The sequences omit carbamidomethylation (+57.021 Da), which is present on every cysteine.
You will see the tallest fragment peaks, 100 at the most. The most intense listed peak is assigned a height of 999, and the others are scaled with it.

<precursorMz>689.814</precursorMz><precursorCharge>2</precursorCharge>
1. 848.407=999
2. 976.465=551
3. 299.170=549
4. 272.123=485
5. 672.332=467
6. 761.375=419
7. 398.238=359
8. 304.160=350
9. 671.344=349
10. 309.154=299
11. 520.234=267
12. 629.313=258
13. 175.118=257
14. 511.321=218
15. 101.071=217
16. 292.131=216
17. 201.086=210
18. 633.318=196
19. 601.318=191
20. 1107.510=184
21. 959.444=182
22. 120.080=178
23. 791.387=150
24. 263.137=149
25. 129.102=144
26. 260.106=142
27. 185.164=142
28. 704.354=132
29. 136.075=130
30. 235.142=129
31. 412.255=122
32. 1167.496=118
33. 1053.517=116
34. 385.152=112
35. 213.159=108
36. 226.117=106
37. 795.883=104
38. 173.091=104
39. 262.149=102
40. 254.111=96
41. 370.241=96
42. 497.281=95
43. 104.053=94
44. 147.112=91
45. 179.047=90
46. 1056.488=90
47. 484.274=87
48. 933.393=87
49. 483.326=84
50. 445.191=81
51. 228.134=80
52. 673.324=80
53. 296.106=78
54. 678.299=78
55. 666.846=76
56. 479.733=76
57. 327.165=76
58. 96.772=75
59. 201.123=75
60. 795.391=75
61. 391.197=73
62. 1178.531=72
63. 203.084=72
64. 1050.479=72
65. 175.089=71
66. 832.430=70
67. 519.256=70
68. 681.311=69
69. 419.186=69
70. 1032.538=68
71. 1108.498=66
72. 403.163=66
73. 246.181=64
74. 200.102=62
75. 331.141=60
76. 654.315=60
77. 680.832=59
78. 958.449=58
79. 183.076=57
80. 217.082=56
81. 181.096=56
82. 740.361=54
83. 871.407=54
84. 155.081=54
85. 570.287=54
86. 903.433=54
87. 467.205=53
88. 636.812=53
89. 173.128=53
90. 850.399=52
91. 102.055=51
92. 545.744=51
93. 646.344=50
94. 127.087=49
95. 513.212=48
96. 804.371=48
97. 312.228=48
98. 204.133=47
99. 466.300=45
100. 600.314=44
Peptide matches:
#1 EAAMQSGAITDER | almost certain, 99%
Modifications: none
Calculated monoisotopic mass: 1377.6194 Da
Cleavages seen: 11 of 12
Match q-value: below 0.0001
Observed mass: 1377.613 Da
Annotated peaks:
| m/z | ion |
|---|---|
| 101.071 | imm(Q) |
| 102.055 | a1 |
| 104.053 | imm(M) |
| 173.091 | a2 |
| 175.118 | y1 |
| 183.076 | b2-H2O |
| 201.086 | b2 |
| 254.111 | b3-H2O |
| 272.123 | b3 |
| 304.160 | y2 |
| 331.141 | internal AMQ |
| 385.152 | b4-H2O |
| 403.163 | b4 |
| 419.186 | y3 |
| 479.733 | y9-H2O++ |
| 513.212 | b5-H2O |
| 520.234 | y4 |
| 545.744 | y10-NH3++ |
| 633.318 | y5 |
| 704.354 | y6 |
| 761.375 | y7 |
| 848.407 | y8 |
| 958.449 | y9-H2O |
| 959.444 | y9-NH3 |
| 976.465 | y9 |
| 1107.510 | y10 |
| 1178.531 | y11 |

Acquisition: The sample: organism: Synechococcus; treatment: cyanophage infection. Digestion was done with trypsin. Instrument: Q Exactive, HCD.